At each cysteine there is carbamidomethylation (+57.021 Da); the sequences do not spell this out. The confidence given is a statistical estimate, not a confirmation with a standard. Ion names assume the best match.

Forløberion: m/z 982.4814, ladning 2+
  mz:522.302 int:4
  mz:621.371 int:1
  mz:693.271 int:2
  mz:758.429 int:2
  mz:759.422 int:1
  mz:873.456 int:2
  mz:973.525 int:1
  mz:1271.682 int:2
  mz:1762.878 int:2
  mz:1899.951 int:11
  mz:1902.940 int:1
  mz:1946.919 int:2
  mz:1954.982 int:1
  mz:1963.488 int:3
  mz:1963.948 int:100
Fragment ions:
  522.30 y4
  621.37 y5 +V
  758.43 y6 +H
  873.46 y7 +D
  1271.68 y10 +WLV
  1762.88 y14
  693.27 b6
  1963.95 prec
ID: NSLCM[+15.9949]AWLVDHVYAIR, 90%
PTMs: oxidation on M5
Chemical formula: C87H134N24O24S2
Calculated monoisotopic mass: 1962.9444 Da
Precursor error: +1.9 ppm
Matched intensity: 84%
Measured neutral mass: 1962.948 Da
Residues whose order the peaks leave open: N1-S2, L3-A6, W7-V9, Y13-R16

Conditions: The sample derives from Mus musculus. Sample details: treatment: proximity-dependent biotinylation of Lima1 interactors; extract: anti-biotin antibody enrichment of biotinylated peptides. The peptides result from digestion with trypsin. The instrument in this experiment was timsTOF Pro. Note that fragments of known charge are reported as if singly charged.